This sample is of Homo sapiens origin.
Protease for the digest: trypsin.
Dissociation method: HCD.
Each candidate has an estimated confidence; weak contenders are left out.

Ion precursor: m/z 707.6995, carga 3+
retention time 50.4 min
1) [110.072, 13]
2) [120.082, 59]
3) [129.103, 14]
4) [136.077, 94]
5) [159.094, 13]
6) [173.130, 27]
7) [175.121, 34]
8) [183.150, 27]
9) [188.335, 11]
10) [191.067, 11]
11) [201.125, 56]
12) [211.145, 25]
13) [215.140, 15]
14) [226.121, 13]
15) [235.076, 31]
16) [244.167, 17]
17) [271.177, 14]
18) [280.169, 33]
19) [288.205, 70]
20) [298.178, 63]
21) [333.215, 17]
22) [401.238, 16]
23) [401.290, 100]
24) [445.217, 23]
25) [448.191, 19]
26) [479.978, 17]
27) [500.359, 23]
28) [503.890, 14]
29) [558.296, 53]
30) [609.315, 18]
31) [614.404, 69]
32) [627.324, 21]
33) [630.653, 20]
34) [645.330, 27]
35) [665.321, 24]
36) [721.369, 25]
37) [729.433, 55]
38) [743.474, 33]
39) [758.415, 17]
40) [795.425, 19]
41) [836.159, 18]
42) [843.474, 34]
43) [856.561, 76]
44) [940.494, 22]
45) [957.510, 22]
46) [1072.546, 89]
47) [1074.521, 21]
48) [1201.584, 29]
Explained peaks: {"175.121": "y1", "288.205": "y2", "401.290": "y3", "500.359": "y4", "614.404": "y5", "729.433": "y6", "843.474": "y7", "957.510": "y8", "1072.546": "y9", "201.125": "b2", "298.178": "b3", "645.330": "b6", "758.415": "b7", "271.177": "y2-NH3", "940.494": "y8-NH3", "280.169": "b3-H2O", "627.324": "b6-H2O", "173.130": "a2", "183.150": "internal PI-CO", "211.145": "internal PI", "235.076": "internal SM(ox)", "445.217": "internal PISM(ox)", "558.296": "internal PISM(ox)L", "721.369": "internal PISM(ox)LY", "136.077": "immonium Y"}
Proposed sequence: LSPISM(ox)LYQDNNDNVILR
Certainty: 99%
Runners-up: -
Molecular formula: C91H149N25O31S
Theoretical neutral mass: 2120.0572 Da
Precursor mass error: +9.2 ppm
Intensity explained: 68%
Backbone bonds with an ion: 13 of 17
Neutral mass: 2120.077 Da
Order not fixed by the main ion series: L1-S2, I4-M6, Y8-Q9